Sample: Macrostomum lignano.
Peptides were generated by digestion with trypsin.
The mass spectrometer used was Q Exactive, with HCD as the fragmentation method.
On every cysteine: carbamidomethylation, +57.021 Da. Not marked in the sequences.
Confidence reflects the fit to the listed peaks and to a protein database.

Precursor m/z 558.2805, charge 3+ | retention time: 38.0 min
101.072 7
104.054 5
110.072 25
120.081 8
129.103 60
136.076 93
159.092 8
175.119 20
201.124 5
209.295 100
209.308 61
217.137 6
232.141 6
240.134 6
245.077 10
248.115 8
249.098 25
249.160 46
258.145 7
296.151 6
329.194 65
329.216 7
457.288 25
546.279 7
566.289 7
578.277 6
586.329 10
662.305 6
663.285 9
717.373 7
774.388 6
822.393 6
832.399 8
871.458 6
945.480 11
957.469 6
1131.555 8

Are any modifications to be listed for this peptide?
Negative.

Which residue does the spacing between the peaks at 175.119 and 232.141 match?
It works out to 57.022, which fits glycine (G) (residue mass 57.021).

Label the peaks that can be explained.
y1 = 175.12 | y2 = 232.14 | y3 = 329.19 | y4 = 457.29 | y5 = 586.33 | y6 = 717.37 | y7 = 832.40 | y8 = 945.48 | y9 = 1131.56 | y9^2+ = 566.29 | a2 = 249.16 | int. EK-H2O = 240.13 | int. EK = 258.15 | imm Q = 101.07 | imm M = 104.05 | imm H = 110.07 | imm Y = 136.08 | imm W = 159.09

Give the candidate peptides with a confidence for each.
YLQHWLDMEKPGR
Confidence in the match: 0.99

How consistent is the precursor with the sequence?
Computed m/z 558.2803, giving +0.3 ppm error.

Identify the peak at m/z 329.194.
The ion at m/z 329.194 is y3, corresponding to the last 3 residues (PGR), charge 1+.

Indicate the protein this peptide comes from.
Uncharacterized protein (BOX15_Mlig007627g1, A0A267ENW8), residues 505 to 517; the same sequence is also encoded elsewhere (other genes: 2).

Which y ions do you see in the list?
y1, y2, y3, y4, y5, y6, y7, y8 and y9.